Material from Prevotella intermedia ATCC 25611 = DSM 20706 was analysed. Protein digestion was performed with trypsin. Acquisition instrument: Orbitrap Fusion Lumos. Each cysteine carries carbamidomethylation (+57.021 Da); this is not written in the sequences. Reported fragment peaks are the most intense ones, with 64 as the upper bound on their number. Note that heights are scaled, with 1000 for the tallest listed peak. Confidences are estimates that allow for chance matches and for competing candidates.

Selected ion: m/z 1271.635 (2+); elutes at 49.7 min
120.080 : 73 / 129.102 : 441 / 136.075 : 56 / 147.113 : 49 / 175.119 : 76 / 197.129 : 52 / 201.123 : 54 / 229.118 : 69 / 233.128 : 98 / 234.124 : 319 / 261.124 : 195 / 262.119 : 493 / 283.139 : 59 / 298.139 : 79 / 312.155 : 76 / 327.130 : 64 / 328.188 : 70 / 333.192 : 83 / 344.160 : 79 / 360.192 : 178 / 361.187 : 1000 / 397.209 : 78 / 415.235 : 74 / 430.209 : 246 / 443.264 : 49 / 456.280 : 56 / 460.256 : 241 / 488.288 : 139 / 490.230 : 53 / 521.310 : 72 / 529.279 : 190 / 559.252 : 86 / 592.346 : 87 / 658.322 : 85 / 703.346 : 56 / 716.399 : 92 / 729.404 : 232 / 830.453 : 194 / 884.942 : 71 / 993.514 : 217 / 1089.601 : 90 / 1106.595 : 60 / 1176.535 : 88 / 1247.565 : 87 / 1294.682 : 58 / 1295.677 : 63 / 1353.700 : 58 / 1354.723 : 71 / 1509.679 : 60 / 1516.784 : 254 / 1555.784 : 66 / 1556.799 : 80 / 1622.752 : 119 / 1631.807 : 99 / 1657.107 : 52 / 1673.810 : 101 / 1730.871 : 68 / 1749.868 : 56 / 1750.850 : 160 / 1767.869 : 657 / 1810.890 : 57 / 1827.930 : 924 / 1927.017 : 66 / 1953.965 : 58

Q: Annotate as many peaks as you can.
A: {"b3": 361.19, "y15": 1767.87, "b2": 262.12, "y1-H2O": 129.10, "a2": 234.12, "b4": 460.26, "y6": 729.40, "y8": 993.51, "y7": 830.45, "y15-NH3": 1750.85, "y5": 592.35, "b6-H2O": 658.32, "a3": 333.19, "y13 isotope": 1556.80, "b3-NH3": 344.16, "internal-VPD": 312.16, "F immonium": 120.08, "y4": 521.31, "internal-VVE": 328.19, "internal-VE": 229.12, "y13": 1555.78, "internal-PDN": 327.13, "y11 isotope": 1295.68, "y9": 1106.60, "y17": 1953.97, "y11": 1294.68, "y15-H2O": 1749.87, "Y immonium": 136.08, "internal-VE-CO": 201.12, "internal-VP": 197.13, "y1": 147.11}

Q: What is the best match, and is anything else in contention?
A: {"NFVVESVPDNFSTLYTHANFLK": "99%"}

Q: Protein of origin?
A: Alanine racemase (CLI71_03840, A0A2A6EGU8), residues 66 to 87 (shared; other genes: 11).

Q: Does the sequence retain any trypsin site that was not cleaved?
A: No, none.